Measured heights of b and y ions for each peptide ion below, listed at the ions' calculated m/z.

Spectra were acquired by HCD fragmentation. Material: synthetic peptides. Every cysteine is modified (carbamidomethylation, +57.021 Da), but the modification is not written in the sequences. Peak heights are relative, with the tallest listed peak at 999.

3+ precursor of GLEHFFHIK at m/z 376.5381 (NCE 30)
(147.113 535) y1
(171.113 261) b2
(199.132 53) y3^2
(219.111 10) b4^2
(260.197 384) y2
(272.666 34) y4^2
(346.200 75) y5^2
(397.256 343) y3
(414.729 999) y6^2
(434.709 38) b7^2
(437.214 44) b4
(479.251 808) y7^2
(535.793 113) y8^2
(544.324 358) y4
(584.283 41) b5
(691.393 701) y5
(731.351 29) b6
(828.452 41) y6

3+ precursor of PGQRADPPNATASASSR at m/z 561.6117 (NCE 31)
(155.081 73) b2
(283.140 89) b3
(313.156 375) b6^2
(349.183 75) y3
(361.683 238) b7^2
(410.209 199) b8^2
(420.220 175) y4
(467.230 542) b9^2
(481.239 172) y10^2
(502.749 471) b10^2
(507.252 702) y5
(529.765 764) y11^2
(553.273 267) b11^2
(578.289 691) y6
(588.791 67) b12^2
(625.305 999) b6
(679.337 568) y7
(722.358 185) b7
(750.374 397) y8
(864.417 226) y9
(933.454 89) b9
(961.470 147) y10
(1004.491 85) b10
(1058.522 92) y11

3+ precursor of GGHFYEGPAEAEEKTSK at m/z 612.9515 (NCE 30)
(147.113 182) y1
(232.147 18) y4^2
(234.145 129) y2
(252.109 653) b3
(296.669 32) y5^2
(335.193 200) y3
(361.190 52) y6^2
(374.656 67) b7^2
(396.709 463) y7^2
(399.178 408) b4
(423.182 657) b8^2
(458.701 400) b9^2
(461.230 223) y8^2
(463.287 218) y4
(496.748 16) y9^2
(523.222 419) b10^2
(545.275 421) y10^2
(558.741 105) b11^2
(562.241 211) b5
(573.786 440) y11^2
(592.330 378) y5
(623.262 27) b12^2
(638.307 184) y12^2
(691.283 297) b6
(719.838 295) y13^2
(721.373 564) y6
(748.305 999) b7
(792.410 871) y7
(802.355 75) b15^2
(845.358 23) b8
(845.871 40) b16^2
(916.395 287) b9
(921.452 467) y8
(992.490 271) y9
(1045.437 172) b10
(1089.542 59) y10
(1116.474 46) b11
(1146.564 60) y11
(1245.517 24) b12
(1275.606 31) y12
(1374.560 31) b13